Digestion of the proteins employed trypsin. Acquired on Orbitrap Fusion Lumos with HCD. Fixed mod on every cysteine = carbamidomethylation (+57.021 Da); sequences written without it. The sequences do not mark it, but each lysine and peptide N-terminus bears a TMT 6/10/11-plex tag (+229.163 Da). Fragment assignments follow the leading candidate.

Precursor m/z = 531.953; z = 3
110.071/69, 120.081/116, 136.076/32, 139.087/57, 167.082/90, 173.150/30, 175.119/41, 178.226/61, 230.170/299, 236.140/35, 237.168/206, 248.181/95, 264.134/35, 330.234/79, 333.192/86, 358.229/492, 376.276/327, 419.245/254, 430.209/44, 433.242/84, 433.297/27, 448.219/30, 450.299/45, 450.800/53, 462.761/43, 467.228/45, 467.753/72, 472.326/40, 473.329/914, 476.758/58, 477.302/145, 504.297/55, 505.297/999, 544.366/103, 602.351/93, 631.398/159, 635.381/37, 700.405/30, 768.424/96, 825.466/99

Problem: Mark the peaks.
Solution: 120.081 F immonium | 230.170 cleaved tag | 237.168 y2++ | 330.234 a1+ | 358.229 b1+ | 376.276 y1+ | 473.329 y2+ | 477.302 a2+ | 505.297 b2+ | 544.366 y3+ | 602.351 b3+ | 631.398 y4+ | 768.424 b5-H3PO4+

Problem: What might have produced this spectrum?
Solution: QFPPS[Phospho]PSAPK
Assignment confidence: 0.99

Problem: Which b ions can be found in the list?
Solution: b1, b2 and b3.

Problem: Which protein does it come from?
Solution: Peroxisomal membrane protein PEX14 (Pex14, Q9R0A0), residues 228 to 237.